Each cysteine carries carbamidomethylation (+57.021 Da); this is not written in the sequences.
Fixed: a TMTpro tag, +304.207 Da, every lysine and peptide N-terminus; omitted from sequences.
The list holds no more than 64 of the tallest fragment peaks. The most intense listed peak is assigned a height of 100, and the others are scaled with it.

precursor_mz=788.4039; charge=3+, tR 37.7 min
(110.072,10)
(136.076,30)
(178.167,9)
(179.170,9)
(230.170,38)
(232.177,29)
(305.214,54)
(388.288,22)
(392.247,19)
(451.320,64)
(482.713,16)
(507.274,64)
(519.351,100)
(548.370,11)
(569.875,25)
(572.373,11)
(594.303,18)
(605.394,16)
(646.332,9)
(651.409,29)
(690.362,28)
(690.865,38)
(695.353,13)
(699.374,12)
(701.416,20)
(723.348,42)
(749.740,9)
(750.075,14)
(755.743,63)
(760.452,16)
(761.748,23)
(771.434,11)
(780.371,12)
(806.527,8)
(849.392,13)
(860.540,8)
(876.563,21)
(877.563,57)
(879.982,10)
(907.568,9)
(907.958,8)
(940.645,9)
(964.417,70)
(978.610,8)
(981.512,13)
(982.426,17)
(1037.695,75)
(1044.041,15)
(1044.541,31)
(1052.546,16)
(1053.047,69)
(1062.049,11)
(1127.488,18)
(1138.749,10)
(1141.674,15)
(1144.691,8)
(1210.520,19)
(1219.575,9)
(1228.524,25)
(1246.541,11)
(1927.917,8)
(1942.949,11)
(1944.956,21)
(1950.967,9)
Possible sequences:
1) SDSEGS(ph)DYTPGKK (99%)
Mods: phosphorylation on S6
Formula: C80[13C]21H163N18[15N]6O37P
Precursor mass error: +1.0 ppm
Bonds covered: 10 of 12
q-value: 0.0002
Taxon: Homo sapiens
Precursor neutral mass: 2362.190 Da
Residues whose order the peaks leave open: S6-D7, G11-K12
Marked peaks: 136.08: imm Y, 305.21: whole tag, 392.25: b1, 451.32: y1, 507.27: b2, 519.35: y4(2+), 569.88: y5(2+), 594.30: b3, 651.41: y6(2+), 695.35: a4, 723.35: b4, 755.74: precursor-98(3+), 780.37: b5, 849.39: b6-98, 879.98: y11-98(2+), 907.96: b12-98(2+), 940.65: y3, 964.42: b7-98, 1037.70: y4, 1127.49: b8-98, 1138.75: y5, 1228.52: b9-98

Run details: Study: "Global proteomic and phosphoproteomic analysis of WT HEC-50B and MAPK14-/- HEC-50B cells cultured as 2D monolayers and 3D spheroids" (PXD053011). The sample comes from Homo sapiens. Experimental condition: strain: HEC-50B; material: cells; time: 12 days culture; extract: phosphopeptides (Fe-NTA enrichment); mixed conditions: wild type and MAPK14 knockout, 2D monolayer and 3D spheroid; fraction: 4. Digested with trypsin. Tandem mass spectra were obtained on Orbitrap Exploris 480 by means of HCD fragmentation.